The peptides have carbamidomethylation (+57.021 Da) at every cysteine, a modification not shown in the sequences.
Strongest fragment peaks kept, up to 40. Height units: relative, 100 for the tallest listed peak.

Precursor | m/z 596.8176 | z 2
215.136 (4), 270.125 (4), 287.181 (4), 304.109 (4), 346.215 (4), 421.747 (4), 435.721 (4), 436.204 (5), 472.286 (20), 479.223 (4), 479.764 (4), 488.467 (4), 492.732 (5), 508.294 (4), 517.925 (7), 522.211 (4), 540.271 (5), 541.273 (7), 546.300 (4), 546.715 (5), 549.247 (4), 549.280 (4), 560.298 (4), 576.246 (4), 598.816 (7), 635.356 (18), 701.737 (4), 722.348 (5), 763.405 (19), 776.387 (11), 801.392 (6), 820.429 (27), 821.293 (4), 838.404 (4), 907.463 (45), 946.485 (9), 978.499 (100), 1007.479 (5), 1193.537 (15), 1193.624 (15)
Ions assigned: b2 at 215.136, y4 at 472.286, b6-H2O at 540.271, y10++ at 546.300, y5 at 635.356, y6 at 763.405, b8-NH3 at 801.392, y7 at 820.429, y8 at 907.463, y9 at 978.499
Sequences that fit:
#1 TIASGQYPLSR - 99%
Molecular formula: C52H85N15O17 | Monoisotopic mass: 1191.6248 Da | Share of listed intensity explained: 60% | Order not fixed by the main ion series: P8-R11

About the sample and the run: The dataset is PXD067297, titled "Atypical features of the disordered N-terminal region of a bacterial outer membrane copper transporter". Organism of origin: Caulobacter vibrioides NA1000. Conditions of this sample: strain: NA1000; medium: PYE. Proteins were cut into peptides with trypsin. The peptides were measured on timsTOF Pro.